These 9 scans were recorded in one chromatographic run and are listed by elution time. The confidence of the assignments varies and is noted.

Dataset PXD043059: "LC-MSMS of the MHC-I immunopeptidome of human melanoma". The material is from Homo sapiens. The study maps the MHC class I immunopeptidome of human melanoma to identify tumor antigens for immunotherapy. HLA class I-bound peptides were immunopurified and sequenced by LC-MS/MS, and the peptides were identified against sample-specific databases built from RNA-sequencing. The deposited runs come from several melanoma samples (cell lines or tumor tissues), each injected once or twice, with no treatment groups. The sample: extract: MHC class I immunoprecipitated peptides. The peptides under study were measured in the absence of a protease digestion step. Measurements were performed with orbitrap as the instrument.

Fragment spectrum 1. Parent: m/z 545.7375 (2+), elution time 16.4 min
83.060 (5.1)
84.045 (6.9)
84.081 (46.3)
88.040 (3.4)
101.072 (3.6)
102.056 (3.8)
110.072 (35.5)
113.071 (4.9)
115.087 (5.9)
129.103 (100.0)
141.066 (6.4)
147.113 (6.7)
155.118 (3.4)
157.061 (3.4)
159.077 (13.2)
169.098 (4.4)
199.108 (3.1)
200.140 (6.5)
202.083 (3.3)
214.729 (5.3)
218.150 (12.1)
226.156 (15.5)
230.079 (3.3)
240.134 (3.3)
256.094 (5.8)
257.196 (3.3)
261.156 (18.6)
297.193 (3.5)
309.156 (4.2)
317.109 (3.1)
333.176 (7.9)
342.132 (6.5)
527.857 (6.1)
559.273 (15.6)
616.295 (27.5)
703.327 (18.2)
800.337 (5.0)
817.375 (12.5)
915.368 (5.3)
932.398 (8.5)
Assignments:
| m/z | ion |
|---|---|
| 84.045 | imm. E-H2O |
| 84.081 | imm. K-NH3 |
| 88.040 | imm. D |
| 102.056 | imm. E |
| 129.103 | y1-H2O |
| 141.066 | b2-H2O |
| 147.113 | y1 |
| 159.077 | b2 |
| 200.140 | y2-H2O |
| 218.150 | y2 |
| 256.094 | b3-H2O |
| 317.109 | internal-SDN |
| 333.176 | y3 |
| 342.132 | internal-PED |
| 559.273 | y5 |
| 616.295 | y6 |
| 703.327 | y7 |
| 800.337 | y8-NH3 |
| 817.375 | y8 |
| 915.368 | y9-NH3 |
| 932.398 | y9 |
Potential peptides:
1. ASDNSGPEDAK - 99%

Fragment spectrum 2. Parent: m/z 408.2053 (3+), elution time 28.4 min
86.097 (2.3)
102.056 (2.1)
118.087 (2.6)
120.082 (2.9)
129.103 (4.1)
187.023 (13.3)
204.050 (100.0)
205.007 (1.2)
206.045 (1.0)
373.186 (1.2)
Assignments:
| m/z | ion |
|---|---|
| 86.097 | imm. L/I |
| 102.056 | imm. E |
| 118.087 | y1 |
Potential peptides:
1. KM[+15.9949]KEINSEEV - 60%

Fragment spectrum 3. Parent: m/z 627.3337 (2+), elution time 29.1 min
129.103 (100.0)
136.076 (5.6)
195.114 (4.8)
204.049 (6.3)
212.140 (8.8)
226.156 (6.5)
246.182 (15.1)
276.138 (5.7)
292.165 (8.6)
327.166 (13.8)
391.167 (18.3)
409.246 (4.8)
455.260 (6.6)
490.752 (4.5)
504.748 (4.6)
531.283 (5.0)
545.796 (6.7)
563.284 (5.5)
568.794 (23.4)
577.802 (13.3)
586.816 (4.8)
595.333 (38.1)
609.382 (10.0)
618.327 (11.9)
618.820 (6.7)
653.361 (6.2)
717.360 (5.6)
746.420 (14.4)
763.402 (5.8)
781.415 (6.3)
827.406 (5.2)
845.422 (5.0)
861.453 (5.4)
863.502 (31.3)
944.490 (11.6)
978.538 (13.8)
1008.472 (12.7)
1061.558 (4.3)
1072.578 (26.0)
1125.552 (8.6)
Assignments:
| m/z | ion |
|---|---|
| 136.076 | imm. Y |
| 212.140 | b2-CH4SO |
| 246.182 | y2 |
| 276.138 | b2 |
| 327.166 | b3-CH4SO |
| 391.167 | b3 |
| 409.246 | y3 |
| 455.260 | internal-PTKQ |
| 504.748 | b8^2+ |
| 531.283 | y9-CH4SO^2+ |
| 563.284 | y9^2+ |
| 568.794 | b9^2+ |
| 595.333 | precursor-CH4SO^2+ |
| 618.327 | precursor-H2O^2+ |
| 618.820 | precursor-NH3^2+ |
| 653.361 | b6-CH4SO |
| 717.360 | b6 |
| 746.420 | internal-PTKQYK |
| 827.406 | b7-H2O |
| 845.422 | b7 |
| 863.502 | y7 |
| 944.490 | b8-CH4SO |
| 978.538 | y8 |
| 1072.578 | b9-CH4SO |
Potential peptides:
1. KM[+15.9949]DPTKQYKV - 99%

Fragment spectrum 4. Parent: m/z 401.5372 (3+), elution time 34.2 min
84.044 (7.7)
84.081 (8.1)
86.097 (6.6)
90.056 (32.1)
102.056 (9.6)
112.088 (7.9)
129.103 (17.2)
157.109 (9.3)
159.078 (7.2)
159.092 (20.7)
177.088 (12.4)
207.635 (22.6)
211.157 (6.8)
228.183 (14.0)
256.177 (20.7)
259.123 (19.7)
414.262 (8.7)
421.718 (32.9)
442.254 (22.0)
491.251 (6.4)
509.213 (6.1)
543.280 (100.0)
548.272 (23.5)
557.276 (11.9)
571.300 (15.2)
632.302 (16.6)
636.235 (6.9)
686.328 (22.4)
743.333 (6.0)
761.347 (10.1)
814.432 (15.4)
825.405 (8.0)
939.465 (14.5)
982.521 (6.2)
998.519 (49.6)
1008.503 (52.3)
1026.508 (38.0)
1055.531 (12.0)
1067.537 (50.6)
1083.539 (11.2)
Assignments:
| m/z | ion |
|---|---|
| 84.044 | imm. E-H2O |
| 90.056 | y1 |
| 102.056 | imm. E |
| 112.088 | imm. R-NH3 |
| 159.078 | y2-H2O |
| 159.092 | imm. W |
| 177.088 | y2 |
| 228.183 | a2 |
| 256.177 | b2 |
| 414.262 | a3 |
| 421.718 | b6^2+ |
| 442.254 | b3 |
| 548.272 | b9-H2O^2+ |
| 557.276 | b9^2+ |
| 571.300 | b4 |
| 632.302 | y6 |
| 686.328 | b5 |
| 743.333 | y7-H2O |
| 761.347 | y7 |
| 825.405 | b6-NH3 |
| 998.519 | a8 |
| 1008.503 | b8-H2O |
| 1026.508 | b8 |
Potential peptides:
1. RVWEDRPSSA - 99%

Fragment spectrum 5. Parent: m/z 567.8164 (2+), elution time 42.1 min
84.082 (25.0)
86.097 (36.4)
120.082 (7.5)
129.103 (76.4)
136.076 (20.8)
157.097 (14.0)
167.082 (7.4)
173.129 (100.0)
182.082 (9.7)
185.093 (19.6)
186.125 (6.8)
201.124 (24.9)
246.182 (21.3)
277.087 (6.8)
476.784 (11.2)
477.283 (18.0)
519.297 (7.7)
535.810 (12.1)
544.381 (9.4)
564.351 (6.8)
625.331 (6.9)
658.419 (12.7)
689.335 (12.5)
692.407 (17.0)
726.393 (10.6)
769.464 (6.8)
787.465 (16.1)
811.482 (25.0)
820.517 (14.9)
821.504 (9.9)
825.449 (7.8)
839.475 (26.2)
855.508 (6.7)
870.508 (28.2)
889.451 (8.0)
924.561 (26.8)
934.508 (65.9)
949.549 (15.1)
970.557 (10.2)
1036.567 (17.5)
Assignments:
| m/z | ion |
|---|---|
| 84.082 | imm. K-NH3 |
| 86.097 | imm. L/I |
| 173.129 | a2 |
| 201.124 | b2 |
| 246.182 | y2 |
| 544.381 | y5 |
| 658.419 | y6 |
| 769.464 | y7-H2O |
| 787.465 | y7 |
| 825.449 | b8-CH4SO |
| 870.508 | y8-CH4SO |
| 889.451 | b8 |
| 934.508 | y8 |
Potential peptides:
1. SLM[+15.9949]ENGKIKV - 99%

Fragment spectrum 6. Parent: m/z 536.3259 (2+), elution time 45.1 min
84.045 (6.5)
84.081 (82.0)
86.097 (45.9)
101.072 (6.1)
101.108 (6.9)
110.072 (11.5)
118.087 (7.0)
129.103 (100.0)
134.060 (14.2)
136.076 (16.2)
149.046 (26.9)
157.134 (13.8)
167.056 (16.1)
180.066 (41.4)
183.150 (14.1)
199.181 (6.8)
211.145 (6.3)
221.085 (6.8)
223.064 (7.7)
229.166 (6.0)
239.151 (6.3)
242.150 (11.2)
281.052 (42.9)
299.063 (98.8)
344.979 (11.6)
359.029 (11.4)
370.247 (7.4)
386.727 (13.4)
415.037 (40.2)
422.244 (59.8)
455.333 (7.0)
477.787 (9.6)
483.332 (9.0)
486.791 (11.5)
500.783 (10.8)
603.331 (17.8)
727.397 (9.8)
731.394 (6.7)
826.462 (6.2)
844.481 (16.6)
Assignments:
| m/z | ion |
|---|---|
| 84.045 | imm. E-H2O |
| 84.081 | imm. K-NH3 |
| 86.097 | imm. L/I |
| 101.072 | imm. Q |
| 101.108 | a1 |
| 118.087 | y1 |
| 211.145 | b2-NH3 |
| 477.787 | b8^2+ |
| 603.331 | y5 |
| 731.394 | y6 |
| 844.481 | y7 |
Potential peptides:
1. KVIQKLEDV - 90%

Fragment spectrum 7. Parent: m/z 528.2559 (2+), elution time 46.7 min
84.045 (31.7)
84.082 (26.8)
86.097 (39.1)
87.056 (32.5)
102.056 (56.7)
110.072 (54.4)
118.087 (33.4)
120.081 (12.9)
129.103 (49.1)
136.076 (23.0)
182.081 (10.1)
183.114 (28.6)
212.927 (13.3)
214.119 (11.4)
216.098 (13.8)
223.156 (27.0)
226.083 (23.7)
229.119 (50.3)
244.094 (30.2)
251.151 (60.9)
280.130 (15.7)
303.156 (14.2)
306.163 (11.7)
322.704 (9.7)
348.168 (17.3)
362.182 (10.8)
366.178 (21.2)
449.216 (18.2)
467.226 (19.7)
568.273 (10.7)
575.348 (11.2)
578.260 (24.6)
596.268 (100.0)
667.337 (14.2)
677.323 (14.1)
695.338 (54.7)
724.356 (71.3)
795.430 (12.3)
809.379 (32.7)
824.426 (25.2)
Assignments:
| m/z | ion |
|---|---|
| 84.045 | imm. E-H2O |
| 86.097 | imm. L/I |
| 87.056 | imm. N |
| 102.056 | imm. E |
| 110.072 | imm. H |
| 118.087 | y1 |
| 214.119 | internal-VN |
| 216.098 | internal-NE-CO |
| 223.156 | a2 |
| 226.083 | internal-NE-H2O |
| 229.119 | y2-H2O |
| 244.094 | internal-NE |
| 251.151 | b2 |
| 366.178 | b3 |
| 449.216 | b4-H2O |
| 467.226 | b4 |
| 568.273 | a5 |
| 578.260 | b5-H2O |
| 596.268 | b5 |
| 677.323 | b6-H2O |
| 695.338 | b6 |
| 809.379 | b7 |
Potential peptides:
1. HLDTEVNEV - 99%

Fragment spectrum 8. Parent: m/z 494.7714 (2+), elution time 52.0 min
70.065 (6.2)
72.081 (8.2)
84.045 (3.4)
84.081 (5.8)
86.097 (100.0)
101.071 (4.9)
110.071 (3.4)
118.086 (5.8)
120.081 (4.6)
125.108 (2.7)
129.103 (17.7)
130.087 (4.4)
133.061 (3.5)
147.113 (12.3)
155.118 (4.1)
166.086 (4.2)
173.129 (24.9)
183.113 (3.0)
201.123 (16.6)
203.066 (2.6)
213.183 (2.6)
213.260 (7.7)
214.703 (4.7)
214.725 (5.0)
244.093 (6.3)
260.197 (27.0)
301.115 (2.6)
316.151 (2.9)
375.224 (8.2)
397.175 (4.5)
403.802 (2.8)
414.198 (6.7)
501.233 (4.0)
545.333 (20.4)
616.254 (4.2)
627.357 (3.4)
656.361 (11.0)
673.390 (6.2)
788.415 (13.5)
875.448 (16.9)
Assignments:
| m/z | ion |
|---|---|
| 84.045 | imm. Q-NH3 |
| 84.081 | imm. K-NH3 |
| 86.097 | imm. L/I |
| 101.071 | imm. Q |
| 129.103 | y1-H2O |
| 130.087 | y1-NH3 |
| 147.113 | y1 |
| 173.129 | a2 |
| 183.113 | b2-H2O |
| 201.123 | b2 |
| 203.066 | internal-SD |
| 244.093 | internal-DQ |
| 260.197 | y2 |
| 301.115 | internal-DQG |
| 316.151 | b3 |
| 375.224 | y3 |
| 414.198 | internal-DQGL |
| 501.233 | b5 |
| 545.333 | y5 |
| 656.361 | y6-NH3 |
| 673.390 | y6 |
| 788.415 | y7 |
| 875.448 | y8 |
Potential peptides:
1. LSDQGLDIK - 99%

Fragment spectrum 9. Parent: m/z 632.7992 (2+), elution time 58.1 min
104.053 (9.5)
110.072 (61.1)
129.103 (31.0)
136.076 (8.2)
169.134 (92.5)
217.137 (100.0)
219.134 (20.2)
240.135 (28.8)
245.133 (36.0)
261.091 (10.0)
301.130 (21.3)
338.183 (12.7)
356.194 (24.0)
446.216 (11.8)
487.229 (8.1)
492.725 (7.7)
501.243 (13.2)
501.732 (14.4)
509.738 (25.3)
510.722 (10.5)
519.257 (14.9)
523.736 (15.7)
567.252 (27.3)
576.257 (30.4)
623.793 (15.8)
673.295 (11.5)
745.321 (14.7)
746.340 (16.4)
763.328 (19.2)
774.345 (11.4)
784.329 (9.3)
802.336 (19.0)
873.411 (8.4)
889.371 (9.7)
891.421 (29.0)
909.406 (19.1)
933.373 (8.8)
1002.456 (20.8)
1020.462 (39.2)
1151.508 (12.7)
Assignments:
| m/z | ion |
|---|---|
| 104.053 | imm. M |
| 110.072 | imm. H |
| 136.076 | imm. Y |
| 217.137 | a2 |
| 219.134 | y2 |
| 245.133 | b2 |
| 261.091 | internal-ME |
| 301.130 | internal-YH |
| 338.183 | y3-H2O |
| 356.194 | y3 |
| 446.216 | y7^2+ |
| 501.243 | y4-H2O |
| 501.732 | y8-H2O^2+ |
| 519.257 | y4 |
| 523.736 | b8^2+ |
| 567.252 | b9^2+ |
| 576.257 | y9^2+ |
| 623.793 | precursor-H2O^2+ |
| 745.321 | y6-H2O |
| 746.340 | b6 |
| 763.328 | y6 |
| 873.411 | y7-H2O |
| 891.421 | y7 |
| 909.406 | b7 |
| 1002.456 | y8-H2O |
| 1020.462 | y8 |
| 1151.508 | y9 |
Potential peptides:
1. LMEKEDYHSL - 99%